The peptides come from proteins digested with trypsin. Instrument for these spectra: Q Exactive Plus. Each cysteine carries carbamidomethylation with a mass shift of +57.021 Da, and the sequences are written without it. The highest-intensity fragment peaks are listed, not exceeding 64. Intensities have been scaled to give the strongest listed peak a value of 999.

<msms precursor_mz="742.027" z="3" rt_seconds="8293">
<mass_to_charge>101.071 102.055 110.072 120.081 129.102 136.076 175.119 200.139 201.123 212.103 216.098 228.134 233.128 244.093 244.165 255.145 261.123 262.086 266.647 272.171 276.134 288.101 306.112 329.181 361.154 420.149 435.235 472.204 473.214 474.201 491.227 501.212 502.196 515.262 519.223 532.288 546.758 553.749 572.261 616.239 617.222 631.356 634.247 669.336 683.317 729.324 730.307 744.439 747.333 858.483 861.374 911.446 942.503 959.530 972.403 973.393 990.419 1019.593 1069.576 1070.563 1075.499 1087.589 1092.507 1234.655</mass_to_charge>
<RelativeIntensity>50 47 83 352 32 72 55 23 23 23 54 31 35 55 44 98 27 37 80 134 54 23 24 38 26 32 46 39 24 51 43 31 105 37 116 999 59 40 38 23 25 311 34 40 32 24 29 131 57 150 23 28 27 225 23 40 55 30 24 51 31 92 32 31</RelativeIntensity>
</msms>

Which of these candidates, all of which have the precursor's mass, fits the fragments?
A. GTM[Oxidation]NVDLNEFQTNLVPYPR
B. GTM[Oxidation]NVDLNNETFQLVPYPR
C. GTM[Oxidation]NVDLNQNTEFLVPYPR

A
Match counts for b and y ions: 17 for A, 13 for B and 13 for C.

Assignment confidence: 0.99
Identified fragments: 175.119 y1 | 272.171 y2 | 435.235 y3 | 532.288 y4 | 266.647 y4++ | 631.356 y5 | 744.439 y6 | 858.483 y7 | 959.530 y8 | 1087.589 y9 | 1234.655 y10 | 306.112 b3 | 519.223 b5 | 634.247 b6 | 747.333 b7 | 861.374 b8 | 990.419 b9 | 255.145 y2-NH3 | 515.262 y4-NH3 | 942.503 y8-NH3 | 1069.576 y9-H2O | 1070.563 y9-NH3 | 288.101 b3-H2O | 501.212 b5-H2O | 502.196 b5-NH3 | 616.239 b6-H2O | 617.222 b6-NH3 | 729.324 b7-H2O | 730.307 b7-NH3 | 972.403 b9-H2O | 973.393 b9-NH3 | 491.227 a5 | 200.139 int LN-CO | 216.098 int TN | 228.134 int LN | 233.128 int PY-CO | 244.093 int NE | 261.123 int PY | 262.086 int M[Oxidation]N | 276.134 int FQ | 329.181 int TNL | 361.154 int M[Oxidation]NV | 472.204 int DLNE | 101.071 imm(Q) | 102.055 imm(E) | 120.081 imm(F) | 136.076 imm(Y)